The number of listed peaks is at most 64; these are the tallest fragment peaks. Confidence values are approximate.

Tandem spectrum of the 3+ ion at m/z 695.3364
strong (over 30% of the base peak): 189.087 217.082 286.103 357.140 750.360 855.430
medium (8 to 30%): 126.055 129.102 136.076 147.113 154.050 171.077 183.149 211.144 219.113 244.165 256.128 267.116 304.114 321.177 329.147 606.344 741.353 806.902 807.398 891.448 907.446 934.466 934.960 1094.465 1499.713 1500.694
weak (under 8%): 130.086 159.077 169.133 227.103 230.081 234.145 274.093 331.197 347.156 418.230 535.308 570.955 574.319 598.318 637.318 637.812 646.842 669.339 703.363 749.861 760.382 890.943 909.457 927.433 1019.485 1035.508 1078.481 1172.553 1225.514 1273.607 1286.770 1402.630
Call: SESAPLPETHQFGEGVSSPK
Match probability: 99%
Runners-up: none close
Modifications: none
Elemental formula: C90H138N24O33
Cleavages seen: 15 of 19
Protein match: Neurosecretory protein VGF (Vgf, Q0VGU4)
Precursor neutral mass: 2082.987 Da
Fragment ions: 129.102 (y1-H2O+); 130.086 (y1-NH3+); 147.113 (y1+); 159.077 (internal-SA); 183.149 (internal-PL-CO); 189.087 (a2+); 211.144 (internal-PL); 217.082 (b2+); 227.103 (internal-PE); 244.165 (y2+); 256.128 (internal-SAP); 286.103 (b3-H2O+); 304.114 (b3+); 331.197 (y3+); 357.140 (b4-H2O+); 418.230 (y4+); 574.319 (y6+); 637.318 (y12++); 703.363 (y7+); 741.353 (y14-H2O++); 750.360 (y14++); 760.382 (y8+); 806.902 (y15++); 807.398 (y15++ M+1); 855.430 (y16++); 890.943 (y17++); 907.446 (y9+); 934.466 (y18++); 934.960 (y18++ M+1); 1035.508 (y10+); 1273.607 (y12+); 1499.713 (y14+)

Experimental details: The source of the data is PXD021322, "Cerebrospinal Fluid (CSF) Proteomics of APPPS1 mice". The sample originates from Mus musculus. Conditions of this sample: material: cerebrospinal fluid; time: adult. Enzyme used for proteolysis: trypsin. Fragmentation was carried out by HCD, with Q Exactive as the instrument.